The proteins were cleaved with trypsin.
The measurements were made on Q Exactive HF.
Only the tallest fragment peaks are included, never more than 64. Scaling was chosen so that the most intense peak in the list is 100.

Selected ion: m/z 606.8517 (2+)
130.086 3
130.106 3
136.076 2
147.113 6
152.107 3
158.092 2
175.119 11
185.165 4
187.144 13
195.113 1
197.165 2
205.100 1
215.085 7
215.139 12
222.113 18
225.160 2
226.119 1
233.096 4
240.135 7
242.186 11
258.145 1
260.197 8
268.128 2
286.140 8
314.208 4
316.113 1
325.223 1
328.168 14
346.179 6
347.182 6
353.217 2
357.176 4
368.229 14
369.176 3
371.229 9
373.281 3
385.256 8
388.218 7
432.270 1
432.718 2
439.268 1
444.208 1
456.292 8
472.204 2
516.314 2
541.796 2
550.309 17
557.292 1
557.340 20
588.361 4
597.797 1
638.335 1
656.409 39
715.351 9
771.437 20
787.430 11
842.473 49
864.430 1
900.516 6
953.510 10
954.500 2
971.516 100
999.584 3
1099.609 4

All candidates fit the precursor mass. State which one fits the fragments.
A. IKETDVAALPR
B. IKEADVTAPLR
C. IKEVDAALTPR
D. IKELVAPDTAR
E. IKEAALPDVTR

B (IKEADVTAPLR). Matching the b and y ions to the spectrum gives 9 for A, 13 for B, 8 for C, 7 for D and 8 for E.

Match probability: 99%
Peak identities: 175.119 -> y1, 385.256 -> y3, 456.292 -> y4, 557.340 -> y5, 656.409 -> y6, 771.437 -> y7, 842.473 -> y8, 971.516 -> y9, 1099.609 -> y10, 550.309 -> y10²⁺, 242.186 -> b2, 371.229 -> b3, 557.292 -> b5, 158.092 -> y1-NH3, 368.229 -> y3-NH3, 439.268 -> y4-NH3, 953.510 -> y9-H2O, 541.796 -> y10-NH3²⁺, 225.160 -> b2-NH3, 353.217 -> b3-H2O, 240.135 -> internal KE-H2O, 258.145 -> internal KE, 286.140 -> internal ADV, 316.113 -> internal EAD, 444.208 -> internal KEAD